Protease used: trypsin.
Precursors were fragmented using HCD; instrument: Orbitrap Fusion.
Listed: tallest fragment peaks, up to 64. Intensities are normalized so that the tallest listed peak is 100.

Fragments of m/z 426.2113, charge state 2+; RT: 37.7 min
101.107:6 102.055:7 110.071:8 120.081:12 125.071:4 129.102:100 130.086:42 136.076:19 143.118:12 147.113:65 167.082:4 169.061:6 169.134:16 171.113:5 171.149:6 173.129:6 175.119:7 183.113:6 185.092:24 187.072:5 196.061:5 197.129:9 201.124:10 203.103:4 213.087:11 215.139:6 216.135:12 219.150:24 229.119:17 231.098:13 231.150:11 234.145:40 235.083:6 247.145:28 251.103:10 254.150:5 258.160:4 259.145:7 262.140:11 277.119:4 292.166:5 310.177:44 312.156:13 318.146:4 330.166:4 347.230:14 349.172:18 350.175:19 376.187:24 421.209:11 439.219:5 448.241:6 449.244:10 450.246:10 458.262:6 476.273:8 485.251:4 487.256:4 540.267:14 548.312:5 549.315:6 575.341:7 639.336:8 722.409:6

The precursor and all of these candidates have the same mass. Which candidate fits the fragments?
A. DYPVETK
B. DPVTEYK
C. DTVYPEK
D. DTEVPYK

The answer is B, DPVTEYK.

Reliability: 0.99
Peak labels: 101.107 (immonium K) | 102.055 (immonium E) | 129.102 (y(1)-H2O) | 130.086 (y(1)-NH3) | 136.076 (immonium Y) | 147.113 (y(1)) | 185.092 (a(2)) | 213.087 (b(2)) | 292.166 (y(2)-H2O) | 310.177 (y(2)) | 312.156 (b(3)) | 330.166 (int. VTE) | 421.209 (y(3)-H2O) | 439.219 (y(3)) | 540.267 (y(4)) | 639.336 (y(5))